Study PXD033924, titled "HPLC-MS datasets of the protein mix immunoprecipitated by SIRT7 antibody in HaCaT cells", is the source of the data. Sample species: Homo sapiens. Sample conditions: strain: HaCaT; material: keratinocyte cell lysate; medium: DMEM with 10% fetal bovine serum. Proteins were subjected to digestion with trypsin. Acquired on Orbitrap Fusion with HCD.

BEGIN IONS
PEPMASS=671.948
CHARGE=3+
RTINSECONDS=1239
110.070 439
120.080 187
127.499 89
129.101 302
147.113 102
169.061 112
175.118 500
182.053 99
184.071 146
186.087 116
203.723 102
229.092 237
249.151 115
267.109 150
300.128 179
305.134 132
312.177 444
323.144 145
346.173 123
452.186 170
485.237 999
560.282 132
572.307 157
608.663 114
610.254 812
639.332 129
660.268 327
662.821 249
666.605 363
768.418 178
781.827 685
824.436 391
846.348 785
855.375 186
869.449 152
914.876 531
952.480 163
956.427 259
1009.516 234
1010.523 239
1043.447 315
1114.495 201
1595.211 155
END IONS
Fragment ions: 175.12 is y1; 312.18 is y2; 485.24 is y7^2; 781.83 is y12^2; 846.35 is y13^2; 914.88 is y14^2; 610.25 is y14^3; 186.09 is b2; 323.14 is b3; 452.19 is b4; 169.06 is b2-NH3; 305.13 is b3-H2O; 267.11 is internal HE; 110.07 is Imm-H
Best candidate: GQHEMSEMDGRWEEHR
Reliability: highly likely
Share of listed intensity explained: 52%
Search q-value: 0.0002
Protein's organism: Homo sapiens